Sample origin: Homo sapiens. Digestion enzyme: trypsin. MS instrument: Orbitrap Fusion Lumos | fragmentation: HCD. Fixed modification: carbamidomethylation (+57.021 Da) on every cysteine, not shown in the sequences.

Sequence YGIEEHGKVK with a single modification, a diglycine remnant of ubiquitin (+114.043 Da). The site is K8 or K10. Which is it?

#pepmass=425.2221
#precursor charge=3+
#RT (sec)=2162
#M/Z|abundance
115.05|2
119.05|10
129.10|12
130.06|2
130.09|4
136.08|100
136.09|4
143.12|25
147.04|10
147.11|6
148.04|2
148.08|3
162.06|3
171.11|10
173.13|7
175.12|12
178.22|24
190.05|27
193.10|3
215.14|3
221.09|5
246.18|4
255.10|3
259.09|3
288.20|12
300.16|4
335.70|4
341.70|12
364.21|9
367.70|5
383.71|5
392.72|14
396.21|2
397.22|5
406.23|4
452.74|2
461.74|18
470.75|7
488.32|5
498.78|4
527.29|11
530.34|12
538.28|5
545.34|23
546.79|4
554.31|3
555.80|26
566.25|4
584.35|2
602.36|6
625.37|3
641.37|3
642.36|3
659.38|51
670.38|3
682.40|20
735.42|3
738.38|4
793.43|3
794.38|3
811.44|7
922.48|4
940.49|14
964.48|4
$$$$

Modified at K8: YGIEEHGK[+114.0429]VK. Checked against y1 at 147.11 and y2 at 246.18: K8 fits, no fit for K10.

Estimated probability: 99%
Peak identities: 129.10 -> y1-H2O, 130.09 -> y1-NH3, 136.08 -> Imm-Y, 143.12 -> internal-GI-CO, 147.11 -> y1, 171.11 -> internal-GI, 193.10 -> a2, 221.09 -> b2, 246.18 -> y2, 259.09 -> internal-EE, 300.16 -> internal-GIE, 341.70 -> y5²⁺, 397.22 -> y6-H2O²⁺, 406.23 -> y6²⁺, 461.74 -> y7-H2O²⁺, 470.75 -> y7²⁺, 488.32 -> y3, 527.29 -> y8²⁺, 545.34 -> y4, 546.79 -> y9-H2O²⁺, 555.80 -> y9²⁺, 682.40 -> y5, 793.43 -> y6-H2O, 811.44 -> y6, 922.48 -> y7-H2O, 940.49 -> y7